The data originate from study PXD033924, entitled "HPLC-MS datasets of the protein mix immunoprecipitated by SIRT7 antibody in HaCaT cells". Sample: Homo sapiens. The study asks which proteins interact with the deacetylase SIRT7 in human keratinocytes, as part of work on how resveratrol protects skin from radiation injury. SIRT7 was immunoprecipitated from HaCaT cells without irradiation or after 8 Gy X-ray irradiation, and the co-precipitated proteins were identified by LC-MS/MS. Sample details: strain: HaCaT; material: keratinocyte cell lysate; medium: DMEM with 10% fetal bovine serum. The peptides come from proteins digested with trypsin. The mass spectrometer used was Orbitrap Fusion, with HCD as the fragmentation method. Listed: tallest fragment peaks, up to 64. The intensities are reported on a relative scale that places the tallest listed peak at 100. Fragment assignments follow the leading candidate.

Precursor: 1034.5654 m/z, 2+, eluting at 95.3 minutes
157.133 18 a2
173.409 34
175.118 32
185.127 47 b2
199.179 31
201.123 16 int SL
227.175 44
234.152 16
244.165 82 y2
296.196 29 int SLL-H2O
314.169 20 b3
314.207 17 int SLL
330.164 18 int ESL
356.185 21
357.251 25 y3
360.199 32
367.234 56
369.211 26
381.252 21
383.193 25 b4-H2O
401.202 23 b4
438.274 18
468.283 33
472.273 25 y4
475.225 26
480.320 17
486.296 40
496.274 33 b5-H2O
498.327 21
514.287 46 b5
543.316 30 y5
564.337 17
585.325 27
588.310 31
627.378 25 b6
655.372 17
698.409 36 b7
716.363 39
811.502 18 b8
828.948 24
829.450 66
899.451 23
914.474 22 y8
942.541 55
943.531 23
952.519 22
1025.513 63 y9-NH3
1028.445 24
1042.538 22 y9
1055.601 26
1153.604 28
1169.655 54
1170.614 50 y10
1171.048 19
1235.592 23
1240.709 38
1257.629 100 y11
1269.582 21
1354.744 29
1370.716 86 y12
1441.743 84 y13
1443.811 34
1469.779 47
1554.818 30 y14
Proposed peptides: {"LAESLLALSQQEELADLPK": "secure"}
PTMs: none
Chemical formula: C91H154N22O32
Mass error: +3.0 ppm
Share of listed intensity explained: 46%
Cleavages seen: 14 of 18
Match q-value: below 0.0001
Neutral mass: 2067.116 Da
Order taken from the database: L1-A2, E12-L14, P18-K19
Probably mixed in: ILTATVDNANILLQIDNAR, 2+, precursor 1034.58. Ions: y1 175.118, b2 227.175, y3 360.199, y4 475.225, y5 588.310, y6 716.363, y7 829.450, y8 942.541, y10 1169.655, y12 1354.744